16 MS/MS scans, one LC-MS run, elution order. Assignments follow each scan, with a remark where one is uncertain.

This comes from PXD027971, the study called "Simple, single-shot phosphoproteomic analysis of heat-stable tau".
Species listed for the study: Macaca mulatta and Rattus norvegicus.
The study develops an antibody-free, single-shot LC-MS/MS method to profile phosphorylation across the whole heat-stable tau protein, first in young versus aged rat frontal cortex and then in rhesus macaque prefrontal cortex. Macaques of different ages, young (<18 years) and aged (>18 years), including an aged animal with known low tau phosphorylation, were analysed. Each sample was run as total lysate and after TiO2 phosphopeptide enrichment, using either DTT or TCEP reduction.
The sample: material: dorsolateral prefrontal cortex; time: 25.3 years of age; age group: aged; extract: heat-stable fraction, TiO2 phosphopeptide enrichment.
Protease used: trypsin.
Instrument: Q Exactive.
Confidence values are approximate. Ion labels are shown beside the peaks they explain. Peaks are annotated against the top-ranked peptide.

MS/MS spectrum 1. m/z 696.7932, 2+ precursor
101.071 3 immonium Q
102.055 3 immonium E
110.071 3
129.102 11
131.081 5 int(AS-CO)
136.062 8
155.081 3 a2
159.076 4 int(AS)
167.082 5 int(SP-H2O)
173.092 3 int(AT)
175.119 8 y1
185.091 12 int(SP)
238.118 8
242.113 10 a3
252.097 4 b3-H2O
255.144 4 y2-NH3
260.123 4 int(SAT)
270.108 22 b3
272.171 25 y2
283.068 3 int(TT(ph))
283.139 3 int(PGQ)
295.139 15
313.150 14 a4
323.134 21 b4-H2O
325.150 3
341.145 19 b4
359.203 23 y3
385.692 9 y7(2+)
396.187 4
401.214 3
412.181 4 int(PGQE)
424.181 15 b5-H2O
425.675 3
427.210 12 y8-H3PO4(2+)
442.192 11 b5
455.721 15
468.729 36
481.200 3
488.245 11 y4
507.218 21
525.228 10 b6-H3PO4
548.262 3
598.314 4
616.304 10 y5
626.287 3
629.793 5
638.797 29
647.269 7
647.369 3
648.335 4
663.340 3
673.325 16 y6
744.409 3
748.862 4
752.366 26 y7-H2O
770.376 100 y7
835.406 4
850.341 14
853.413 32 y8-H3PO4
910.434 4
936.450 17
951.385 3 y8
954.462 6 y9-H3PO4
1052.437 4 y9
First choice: (pyro)-QASATT(ph)PGQESPR, 0.99
Modifications: cyclisation to pyroglutamate on the N-terminus and phosphorylation on T6
Monoisotopic mass: 1391.5718 Da
Species: Macaca mulatta

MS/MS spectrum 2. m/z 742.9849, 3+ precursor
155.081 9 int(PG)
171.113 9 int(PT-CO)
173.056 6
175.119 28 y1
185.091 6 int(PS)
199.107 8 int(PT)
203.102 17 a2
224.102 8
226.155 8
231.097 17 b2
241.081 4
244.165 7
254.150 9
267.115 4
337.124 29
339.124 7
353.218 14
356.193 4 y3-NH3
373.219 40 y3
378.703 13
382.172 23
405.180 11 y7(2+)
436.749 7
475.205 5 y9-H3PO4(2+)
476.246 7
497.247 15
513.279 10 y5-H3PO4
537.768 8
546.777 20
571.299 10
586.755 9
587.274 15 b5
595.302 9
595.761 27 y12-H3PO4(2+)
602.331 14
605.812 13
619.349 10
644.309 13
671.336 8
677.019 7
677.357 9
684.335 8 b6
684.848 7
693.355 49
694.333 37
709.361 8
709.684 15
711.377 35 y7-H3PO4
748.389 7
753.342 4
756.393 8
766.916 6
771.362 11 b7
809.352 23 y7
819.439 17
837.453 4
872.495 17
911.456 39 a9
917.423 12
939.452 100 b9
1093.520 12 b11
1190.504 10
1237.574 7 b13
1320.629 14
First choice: TEEARPSPAPGSGT(ph)PTGT(ph)PTR, 0.85; or TEEARPSPAPGS(ph)GTPTGT(ph)PTR, 0.05
Modifications: phosphorylation on T14 and phosphorylation on T18
Monoisotopic mass: 2225.9355 Da

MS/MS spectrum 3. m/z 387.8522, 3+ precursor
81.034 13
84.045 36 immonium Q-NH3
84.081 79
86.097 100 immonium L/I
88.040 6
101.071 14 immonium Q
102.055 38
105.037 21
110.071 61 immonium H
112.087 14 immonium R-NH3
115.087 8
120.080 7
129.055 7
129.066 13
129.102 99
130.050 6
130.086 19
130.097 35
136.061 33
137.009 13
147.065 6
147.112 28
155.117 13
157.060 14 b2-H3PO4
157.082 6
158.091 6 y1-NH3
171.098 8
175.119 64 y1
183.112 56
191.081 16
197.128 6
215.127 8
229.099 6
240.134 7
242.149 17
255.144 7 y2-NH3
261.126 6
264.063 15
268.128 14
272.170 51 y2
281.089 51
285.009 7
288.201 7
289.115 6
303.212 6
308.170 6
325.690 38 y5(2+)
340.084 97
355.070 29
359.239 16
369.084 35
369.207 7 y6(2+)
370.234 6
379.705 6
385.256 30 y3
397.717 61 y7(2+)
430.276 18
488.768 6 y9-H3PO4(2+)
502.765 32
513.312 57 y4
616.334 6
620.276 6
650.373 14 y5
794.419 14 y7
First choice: SS(ph)LGSHQLPR, 0.65; or S(ph)SLGSHQLPR, 0.30

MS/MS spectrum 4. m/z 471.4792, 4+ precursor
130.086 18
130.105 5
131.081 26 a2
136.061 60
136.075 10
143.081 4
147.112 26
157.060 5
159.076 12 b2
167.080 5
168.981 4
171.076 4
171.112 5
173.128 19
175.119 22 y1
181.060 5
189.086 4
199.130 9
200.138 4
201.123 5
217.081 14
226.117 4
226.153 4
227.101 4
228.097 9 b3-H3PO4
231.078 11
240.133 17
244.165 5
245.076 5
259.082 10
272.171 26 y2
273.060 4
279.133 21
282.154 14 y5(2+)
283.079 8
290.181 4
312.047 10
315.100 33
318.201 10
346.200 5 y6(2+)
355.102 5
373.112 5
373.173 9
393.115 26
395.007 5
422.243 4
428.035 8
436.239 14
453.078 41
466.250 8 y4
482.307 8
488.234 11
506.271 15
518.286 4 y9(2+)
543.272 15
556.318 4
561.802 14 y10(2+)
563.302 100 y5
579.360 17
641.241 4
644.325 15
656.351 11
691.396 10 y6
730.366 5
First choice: SAS(ph)AHNLSSEKKPGHPR, 0.85; or S(ph)ASAHNLSSEKKPGHPR, 0.10
Modifications: phosphorylation on S3
Monoisotopic mass: 1881.8847 Da

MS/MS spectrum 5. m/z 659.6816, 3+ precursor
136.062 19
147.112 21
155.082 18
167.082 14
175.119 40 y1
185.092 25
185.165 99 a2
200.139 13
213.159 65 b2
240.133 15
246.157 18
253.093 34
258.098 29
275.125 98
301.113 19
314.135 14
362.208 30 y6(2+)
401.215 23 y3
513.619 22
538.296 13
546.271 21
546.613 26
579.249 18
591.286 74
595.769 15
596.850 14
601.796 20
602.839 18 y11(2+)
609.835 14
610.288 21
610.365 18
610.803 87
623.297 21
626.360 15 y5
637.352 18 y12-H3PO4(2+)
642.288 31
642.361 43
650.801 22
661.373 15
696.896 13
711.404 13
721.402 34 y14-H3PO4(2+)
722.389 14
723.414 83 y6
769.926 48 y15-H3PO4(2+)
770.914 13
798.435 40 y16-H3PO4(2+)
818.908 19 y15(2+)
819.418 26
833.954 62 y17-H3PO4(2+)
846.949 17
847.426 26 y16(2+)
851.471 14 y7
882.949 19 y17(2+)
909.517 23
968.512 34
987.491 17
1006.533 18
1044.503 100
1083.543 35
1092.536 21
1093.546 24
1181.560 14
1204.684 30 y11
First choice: VLAGPPAS(ph)PGKAQPPKPER, 0.99
Modifications: phosphorylation on S8
Monoisotopic mass: 1976.0245 Da
Species: Macaca mulatta

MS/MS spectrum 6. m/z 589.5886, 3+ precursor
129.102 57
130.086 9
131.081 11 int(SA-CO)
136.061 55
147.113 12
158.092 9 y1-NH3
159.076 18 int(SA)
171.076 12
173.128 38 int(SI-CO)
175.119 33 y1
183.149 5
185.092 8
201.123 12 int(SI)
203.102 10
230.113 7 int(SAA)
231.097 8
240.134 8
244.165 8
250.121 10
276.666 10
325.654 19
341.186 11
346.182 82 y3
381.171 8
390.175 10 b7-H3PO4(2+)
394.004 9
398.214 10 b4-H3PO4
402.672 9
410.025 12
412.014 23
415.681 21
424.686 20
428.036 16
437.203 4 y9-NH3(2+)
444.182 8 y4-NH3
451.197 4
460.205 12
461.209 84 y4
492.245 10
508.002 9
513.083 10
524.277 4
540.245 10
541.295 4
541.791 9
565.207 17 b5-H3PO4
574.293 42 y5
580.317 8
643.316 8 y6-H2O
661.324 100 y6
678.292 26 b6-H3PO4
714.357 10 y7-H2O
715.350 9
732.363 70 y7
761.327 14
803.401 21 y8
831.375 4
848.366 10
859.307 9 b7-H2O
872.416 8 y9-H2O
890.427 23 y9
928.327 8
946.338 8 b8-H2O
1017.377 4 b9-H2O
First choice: S(ph)RTAS(ph)LTSAASIDGNR, 0.55; or SRT(ph)AS(ph)LTSAASIDGNR, 0.40

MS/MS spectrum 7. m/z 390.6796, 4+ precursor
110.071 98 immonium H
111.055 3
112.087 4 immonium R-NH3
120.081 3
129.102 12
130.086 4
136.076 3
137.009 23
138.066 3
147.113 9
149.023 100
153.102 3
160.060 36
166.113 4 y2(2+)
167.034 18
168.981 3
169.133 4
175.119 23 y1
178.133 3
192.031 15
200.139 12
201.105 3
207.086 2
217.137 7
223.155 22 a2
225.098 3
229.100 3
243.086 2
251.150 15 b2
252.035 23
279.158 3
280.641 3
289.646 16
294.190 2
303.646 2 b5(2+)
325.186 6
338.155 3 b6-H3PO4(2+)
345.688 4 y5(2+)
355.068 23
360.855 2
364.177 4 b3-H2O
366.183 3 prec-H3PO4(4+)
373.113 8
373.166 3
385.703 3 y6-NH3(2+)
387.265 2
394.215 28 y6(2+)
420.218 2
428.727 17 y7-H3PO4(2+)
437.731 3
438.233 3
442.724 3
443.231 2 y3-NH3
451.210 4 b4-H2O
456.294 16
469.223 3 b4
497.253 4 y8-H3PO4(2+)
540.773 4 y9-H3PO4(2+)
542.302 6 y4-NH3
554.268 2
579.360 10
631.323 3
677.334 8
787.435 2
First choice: HIMSHS(ph)PMVERR, 0.99
Modifications: phosphorylation on S6
Monoisotopic mass: 1558.6898 Da

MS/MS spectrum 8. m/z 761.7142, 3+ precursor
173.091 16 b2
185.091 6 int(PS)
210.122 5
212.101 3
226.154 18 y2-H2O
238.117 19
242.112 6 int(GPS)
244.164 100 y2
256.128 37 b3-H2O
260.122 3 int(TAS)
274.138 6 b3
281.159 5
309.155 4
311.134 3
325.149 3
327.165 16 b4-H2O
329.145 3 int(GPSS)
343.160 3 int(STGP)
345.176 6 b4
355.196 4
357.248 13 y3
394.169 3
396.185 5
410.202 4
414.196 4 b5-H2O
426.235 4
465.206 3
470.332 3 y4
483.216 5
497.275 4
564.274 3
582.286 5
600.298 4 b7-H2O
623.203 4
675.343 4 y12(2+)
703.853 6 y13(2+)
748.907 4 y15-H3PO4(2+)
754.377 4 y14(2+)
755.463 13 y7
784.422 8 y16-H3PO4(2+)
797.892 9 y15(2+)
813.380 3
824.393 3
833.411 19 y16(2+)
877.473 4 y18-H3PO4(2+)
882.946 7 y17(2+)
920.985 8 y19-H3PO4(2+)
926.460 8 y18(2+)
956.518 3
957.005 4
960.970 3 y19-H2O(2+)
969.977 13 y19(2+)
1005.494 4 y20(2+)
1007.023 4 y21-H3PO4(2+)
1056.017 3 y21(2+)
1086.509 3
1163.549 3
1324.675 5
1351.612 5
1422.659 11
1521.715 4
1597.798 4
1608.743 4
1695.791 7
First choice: ATTASSVASTGPSSRS(ph)PSTLLPK, 0.65; or ATTASSVASTGPSS(ph)RSPSTLLPK, 0.15; or ATTASSVASTGPS(ph)SRSPSTLLPK, 0.15

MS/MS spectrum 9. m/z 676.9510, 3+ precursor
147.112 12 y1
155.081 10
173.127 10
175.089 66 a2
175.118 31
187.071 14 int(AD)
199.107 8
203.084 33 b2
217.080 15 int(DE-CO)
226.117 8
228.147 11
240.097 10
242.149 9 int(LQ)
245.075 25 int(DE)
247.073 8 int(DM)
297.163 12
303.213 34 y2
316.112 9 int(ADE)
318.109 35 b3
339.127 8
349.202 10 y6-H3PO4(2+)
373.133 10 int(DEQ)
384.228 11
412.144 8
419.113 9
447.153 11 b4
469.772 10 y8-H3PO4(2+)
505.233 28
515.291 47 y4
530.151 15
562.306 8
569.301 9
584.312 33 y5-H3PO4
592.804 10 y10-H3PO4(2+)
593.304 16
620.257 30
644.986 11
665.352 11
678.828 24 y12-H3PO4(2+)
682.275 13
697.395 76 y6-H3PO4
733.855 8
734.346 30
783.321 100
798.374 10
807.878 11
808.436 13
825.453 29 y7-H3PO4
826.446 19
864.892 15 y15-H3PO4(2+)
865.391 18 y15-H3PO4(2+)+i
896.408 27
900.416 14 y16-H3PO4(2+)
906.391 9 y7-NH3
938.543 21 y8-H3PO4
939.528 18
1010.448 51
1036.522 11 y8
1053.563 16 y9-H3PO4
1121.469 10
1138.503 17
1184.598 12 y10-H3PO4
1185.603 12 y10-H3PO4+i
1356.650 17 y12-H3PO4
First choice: MADEQGDMDLQIS(ph)PDRK, 0.99
Modifications: phosphorylation on S13
Monoisotopic mass: 2027.8330 Da

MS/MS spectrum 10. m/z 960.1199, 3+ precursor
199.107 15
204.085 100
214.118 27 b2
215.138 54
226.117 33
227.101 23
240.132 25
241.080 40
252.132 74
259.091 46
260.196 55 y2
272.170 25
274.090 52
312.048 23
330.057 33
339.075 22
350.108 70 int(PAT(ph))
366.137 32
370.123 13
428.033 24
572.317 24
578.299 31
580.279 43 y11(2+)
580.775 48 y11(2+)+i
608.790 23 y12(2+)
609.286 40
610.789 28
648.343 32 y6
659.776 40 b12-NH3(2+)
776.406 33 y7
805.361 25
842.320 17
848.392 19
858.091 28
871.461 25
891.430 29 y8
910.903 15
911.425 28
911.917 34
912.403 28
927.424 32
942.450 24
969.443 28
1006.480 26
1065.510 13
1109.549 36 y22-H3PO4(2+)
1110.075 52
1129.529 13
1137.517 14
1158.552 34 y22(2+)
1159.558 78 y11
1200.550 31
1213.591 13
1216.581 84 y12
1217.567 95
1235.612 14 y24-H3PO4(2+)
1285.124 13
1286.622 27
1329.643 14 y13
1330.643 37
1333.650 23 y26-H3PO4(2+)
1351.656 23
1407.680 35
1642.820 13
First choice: NVPAT(ph)PPRTGS(ph)PLTIGPGNDQSATEIK, 0.80

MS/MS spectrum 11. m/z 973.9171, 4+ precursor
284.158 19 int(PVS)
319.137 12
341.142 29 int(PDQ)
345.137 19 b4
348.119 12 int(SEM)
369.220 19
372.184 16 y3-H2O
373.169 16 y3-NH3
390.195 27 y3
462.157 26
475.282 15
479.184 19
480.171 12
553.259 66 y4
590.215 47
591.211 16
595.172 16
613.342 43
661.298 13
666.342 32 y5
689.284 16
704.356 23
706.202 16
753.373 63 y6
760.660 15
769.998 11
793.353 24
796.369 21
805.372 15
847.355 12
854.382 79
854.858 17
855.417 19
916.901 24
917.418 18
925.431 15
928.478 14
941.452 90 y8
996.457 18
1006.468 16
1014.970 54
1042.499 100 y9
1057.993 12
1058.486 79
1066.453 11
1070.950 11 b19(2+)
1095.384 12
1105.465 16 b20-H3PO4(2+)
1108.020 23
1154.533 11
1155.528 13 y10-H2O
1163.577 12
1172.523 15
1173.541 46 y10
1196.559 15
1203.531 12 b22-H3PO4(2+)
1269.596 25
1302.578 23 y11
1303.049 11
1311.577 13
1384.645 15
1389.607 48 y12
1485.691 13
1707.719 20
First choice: GAESPFEEKSEKQSS(ph)PDQVS(ph)PVSEMTSTSLYQDK, 0.60; or GAESPFEEKSEKQS(ph)SPDQVS(ph)PVSEMTSTSLYQDK, 0.15; or GAESPFEEKS(ph)EKQSSPDQVS(ph)PVSEMTSTSLYQDK, 0.05

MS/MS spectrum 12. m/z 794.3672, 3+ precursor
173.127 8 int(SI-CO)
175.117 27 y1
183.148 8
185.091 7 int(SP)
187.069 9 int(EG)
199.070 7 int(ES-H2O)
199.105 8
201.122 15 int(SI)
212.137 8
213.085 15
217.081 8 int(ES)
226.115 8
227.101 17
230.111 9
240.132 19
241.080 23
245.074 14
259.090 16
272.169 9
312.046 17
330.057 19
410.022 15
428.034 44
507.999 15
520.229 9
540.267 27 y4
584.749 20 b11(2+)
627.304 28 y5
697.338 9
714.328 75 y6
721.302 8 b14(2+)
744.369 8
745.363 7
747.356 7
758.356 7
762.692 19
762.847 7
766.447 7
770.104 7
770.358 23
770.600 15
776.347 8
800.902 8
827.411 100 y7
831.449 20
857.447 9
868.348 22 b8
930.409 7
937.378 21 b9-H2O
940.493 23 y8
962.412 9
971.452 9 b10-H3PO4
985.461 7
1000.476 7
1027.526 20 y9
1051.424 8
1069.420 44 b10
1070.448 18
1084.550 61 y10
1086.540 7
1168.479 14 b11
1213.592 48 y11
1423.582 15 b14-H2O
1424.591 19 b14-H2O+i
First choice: RSSAGS(ph)LESNVEGSIISSPHMR, 0.35; or RSS(ph)AGSLESNVEGSIISSPHMR, 0.30; or RS(ph)SAGSLESNVEGSIISSPHMR, 0.30

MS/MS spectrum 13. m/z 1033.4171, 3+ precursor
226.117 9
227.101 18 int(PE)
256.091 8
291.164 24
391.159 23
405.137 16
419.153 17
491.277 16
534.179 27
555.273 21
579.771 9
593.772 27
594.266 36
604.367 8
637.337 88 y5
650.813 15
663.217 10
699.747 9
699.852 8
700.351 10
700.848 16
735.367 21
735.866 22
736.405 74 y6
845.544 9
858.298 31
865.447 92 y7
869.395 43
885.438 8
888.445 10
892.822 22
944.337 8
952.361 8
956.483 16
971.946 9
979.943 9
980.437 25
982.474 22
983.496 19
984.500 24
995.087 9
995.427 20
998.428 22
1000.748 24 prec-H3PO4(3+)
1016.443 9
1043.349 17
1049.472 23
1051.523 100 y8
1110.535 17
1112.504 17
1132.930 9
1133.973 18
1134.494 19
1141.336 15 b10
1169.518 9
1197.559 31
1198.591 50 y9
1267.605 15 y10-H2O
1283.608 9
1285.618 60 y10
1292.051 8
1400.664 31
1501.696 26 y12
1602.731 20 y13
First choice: S(ph)GSYDEAS(ph)LAPEETTDSFWEVGNYKR, 0.40; or SGS(ph)YDEAS(ph)LAPEETTDSFWEVGNYKR, 0.25; or S(ph)GS(ph)YDEASLAPEETTDSFWEVGNYKR, 0.15; or S(ph)GSY(ph)DEASLAPEETTDSFWEVGNYKR, 0.05
Species: Macaca mulatta

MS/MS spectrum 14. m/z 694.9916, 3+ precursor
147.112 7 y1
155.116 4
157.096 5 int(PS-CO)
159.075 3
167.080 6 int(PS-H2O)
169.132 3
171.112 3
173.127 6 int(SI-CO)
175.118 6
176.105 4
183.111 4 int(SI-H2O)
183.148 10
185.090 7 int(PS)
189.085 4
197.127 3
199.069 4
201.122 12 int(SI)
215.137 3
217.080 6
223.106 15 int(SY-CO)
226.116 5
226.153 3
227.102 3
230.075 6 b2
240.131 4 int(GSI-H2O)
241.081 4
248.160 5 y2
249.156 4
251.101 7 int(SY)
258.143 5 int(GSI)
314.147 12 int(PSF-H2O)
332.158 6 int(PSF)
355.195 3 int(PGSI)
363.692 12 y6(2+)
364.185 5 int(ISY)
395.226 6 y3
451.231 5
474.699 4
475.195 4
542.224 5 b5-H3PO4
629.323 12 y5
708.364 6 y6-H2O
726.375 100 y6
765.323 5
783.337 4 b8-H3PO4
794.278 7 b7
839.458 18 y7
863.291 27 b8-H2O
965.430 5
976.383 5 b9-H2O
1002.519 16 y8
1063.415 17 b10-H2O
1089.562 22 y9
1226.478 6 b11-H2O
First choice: NDSRS(ph)PGSISYLPSFFTK, 0.80; or NDS(ph)RSPGSISYLPSFFTK, 0.15

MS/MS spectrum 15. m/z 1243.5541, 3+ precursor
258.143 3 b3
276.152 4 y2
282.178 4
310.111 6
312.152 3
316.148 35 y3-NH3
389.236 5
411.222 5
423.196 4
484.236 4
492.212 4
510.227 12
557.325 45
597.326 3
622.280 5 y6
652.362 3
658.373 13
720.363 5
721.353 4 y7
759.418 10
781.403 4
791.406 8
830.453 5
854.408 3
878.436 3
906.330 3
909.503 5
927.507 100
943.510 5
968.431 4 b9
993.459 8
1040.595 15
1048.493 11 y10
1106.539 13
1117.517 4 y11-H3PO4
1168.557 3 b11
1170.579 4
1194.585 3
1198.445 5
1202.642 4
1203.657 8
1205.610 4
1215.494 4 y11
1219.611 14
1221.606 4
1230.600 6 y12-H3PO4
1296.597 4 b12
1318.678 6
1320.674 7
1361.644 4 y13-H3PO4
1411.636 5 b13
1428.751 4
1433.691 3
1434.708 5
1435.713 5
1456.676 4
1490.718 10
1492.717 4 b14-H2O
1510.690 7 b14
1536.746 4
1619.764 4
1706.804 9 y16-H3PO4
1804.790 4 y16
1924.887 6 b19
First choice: GISEDSHLESLQDVGQSAAPTFMIS(ph)PETVTGMGEK, 0.90
Modifications: phosphorylation on S25
Monoisotopic mass: 3727.6634 Da

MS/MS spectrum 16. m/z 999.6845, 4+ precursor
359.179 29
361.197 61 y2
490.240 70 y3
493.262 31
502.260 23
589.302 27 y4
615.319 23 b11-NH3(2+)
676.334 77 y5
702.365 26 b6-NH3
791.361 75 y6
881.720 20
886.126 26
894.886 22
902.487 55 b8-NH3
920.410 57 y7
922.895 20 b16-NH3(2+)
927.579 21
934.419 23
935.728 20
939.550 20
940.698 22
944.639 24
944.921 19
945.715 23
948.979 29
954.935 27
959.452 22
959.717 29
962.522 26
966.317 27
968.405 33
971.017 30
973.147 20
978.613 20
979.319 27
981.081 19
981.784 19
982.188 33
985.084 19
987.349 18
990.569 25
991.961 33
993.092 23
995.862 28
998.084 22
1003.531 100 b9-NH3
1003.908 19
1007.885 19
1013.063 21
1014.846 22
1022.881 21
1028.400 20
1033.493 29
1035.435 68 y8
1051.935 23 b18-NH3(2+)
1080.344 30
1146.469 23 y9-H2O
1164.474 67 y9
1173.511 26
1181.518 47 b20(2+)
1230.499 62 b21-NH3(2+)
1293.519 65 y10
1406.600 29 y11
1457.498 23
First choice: QRPHSLSITPEAFDS(ph)DEELEDILEEDEDSVEWR, 0.55; or QRPHSLSIT(ph)PEAFDSDEELEDILEEDEDSVEWR, 0.30